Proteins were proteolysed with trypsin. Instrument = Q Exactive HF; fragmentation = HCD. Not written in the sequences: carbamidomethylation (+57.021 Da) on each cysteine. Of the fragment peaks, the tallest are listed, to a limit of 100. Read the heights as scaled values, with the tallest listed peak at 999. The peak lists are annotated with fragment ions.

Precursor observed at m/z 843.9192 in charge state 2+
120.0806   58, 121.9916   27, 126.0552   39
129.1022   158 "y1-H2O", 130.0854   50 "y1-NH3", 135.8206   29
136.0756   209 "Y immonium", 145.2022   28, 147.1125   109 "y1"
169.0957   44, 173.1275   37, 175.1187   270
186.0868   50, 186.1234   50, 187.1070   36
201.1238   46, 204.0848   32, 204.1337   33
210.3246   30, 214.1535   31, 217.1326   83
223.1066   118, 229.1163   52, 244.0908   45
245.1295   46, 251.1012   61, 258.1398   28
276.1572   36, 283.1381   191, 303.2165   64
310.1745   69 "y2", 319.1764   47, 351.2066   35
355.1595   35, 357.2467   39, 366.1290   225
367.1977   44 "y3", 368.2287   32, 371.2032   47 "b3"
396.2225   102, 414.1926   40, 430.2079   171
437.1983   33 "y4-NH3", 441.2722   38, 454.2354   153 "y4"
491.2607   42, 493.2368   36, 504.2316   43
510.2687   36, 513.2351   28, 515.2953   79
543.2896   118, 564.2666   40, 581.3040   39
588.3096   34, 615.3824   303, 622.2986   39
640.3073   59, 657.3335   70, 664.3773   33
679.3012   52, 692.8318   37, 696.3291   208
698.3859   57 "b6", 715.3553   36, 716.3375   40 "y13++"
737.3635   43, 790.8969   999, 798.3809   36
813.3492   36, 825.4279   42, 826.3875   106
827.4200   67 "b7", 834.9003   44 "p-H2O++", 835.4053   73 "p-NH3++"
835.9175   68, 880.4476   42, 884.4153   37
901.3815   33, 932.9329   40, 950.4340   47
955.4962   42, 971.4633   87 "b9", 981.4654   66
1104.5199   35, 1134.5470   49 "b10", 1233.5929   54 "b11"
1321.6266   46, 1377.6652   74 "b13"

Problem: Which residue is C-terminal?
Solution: K, lysine.

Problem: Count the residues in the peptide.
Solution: It has 15 residues.

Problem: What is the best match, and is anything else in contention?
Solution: RVDLVDESGYVSGYK [99%]

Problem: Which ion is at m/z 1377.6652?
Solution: The peak at m/z 1377.6652 belongs to b13, i.e. the first 13 residues (RVDLVDESGYVSG), charge 1+.